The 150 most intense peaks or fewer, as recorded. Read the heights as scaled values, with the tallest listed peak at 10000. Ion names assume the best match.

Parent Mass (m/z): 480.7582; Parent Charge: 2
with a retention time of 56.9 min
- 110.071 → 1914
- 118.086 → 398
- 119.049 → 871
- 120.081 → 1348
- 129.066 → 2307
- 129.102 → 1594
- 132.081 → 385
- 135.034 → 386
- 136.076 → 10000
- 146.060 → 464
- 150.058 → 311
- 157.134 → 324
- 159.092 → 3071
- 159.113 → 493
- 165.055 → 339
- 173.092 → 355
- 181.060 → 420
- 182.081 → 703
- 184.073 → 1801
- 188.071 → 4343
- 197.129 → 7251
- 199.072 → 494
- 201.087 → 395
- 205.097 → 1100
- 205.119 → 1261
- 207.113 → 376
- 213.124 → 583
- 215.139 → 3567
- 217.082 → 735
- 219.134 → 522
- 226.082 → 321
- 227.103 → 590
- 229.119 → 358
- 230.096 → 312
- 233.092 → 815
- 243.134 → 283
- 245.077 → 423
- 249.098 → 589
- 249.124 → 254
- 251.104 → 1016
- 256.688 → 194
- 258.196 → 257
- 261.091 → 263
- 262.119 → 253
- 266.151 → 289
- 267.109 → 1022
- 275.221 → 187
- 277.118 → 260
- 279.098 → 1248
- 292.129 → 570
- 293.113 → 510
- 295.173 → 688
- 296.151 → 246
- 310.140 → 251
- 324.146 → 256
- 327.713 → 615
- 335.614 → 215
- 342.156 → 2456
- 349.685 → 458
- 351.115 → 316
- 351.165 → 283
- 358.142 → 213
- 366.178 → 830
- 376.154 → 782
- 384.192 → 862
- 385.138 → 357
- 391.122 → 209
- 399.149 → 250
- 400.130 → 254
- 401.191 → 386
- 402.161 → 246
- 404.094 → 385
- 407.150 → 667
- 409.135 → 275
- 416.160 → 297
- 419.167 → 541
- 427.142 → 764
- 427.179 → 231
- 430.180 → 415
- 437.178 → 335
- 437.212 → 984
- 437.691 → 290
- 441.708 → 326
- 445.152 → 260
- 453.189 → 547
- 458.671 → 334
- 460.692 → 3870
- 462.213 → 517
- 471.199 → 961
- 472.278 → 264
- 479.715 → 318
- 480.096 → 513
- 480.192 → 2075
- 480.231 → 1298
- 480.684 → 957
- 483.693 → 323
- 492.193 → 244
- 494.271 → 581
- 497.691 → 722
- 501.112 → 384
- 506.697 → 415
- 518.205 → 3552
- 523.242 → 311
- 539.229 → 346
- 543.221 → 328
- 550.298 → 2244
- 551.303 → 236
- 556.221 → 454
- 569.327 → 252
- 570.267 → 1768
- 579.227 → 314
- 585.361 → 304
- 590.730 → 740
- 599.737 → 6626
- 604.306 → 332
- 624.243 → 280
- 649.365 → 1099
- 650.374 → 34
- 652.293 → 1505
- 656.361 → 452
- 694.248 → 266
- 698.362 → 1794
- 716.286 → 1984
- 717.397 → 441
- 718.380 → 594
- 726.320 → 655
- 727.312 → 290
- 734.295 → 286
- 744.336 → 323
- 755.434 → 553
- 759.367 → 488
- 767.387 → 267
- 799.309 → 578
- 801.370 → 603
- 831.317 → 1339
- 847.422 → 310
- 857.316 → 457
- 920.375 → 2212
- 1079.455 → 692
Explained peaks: 215.14 a2; 279.10 y2; 376.15 y3; 718.38 y6; 150.06 y1; 847.42 y7; 585.36 b5; 243.13 b2; 472.28 b4; 261.09 y2-H2O; 358.14 y3-H2O
Best hit: LEKTLPEM, fairly confident
Mods: none
Molecular formula: C42H73N9O14S
Theoretical neutral mass: 959.4998 Da
Mass error: +2.2 ppm
Matched intensity: 7%
Bonds covered: 6 of 7
Source protein: Rho GTPase-activating protein 17 (ARHGAP17, Q68EM7)
Protein's organism: Homo sapiens
Measured neutral mass: 959.502 Da
Residues the ladder does not order: K3-T4

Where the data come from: Origin (species): Homo sapiens. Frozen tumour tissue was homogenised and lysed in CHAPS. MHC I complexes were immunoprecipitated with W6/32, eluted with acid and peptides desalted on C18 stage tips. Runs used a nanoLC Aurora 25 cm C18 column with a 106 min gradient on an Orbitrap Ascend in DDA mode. Recorded for this sample: material: primary tumor tissue (large intestine); clinical group: colorectal adenocarcinoma; extract: HLA class I peptides (W6/32 immunoprecipitation). No protease digestion was performed before the peptides were measured. Analysis was carried out on Orbitrap Ascend.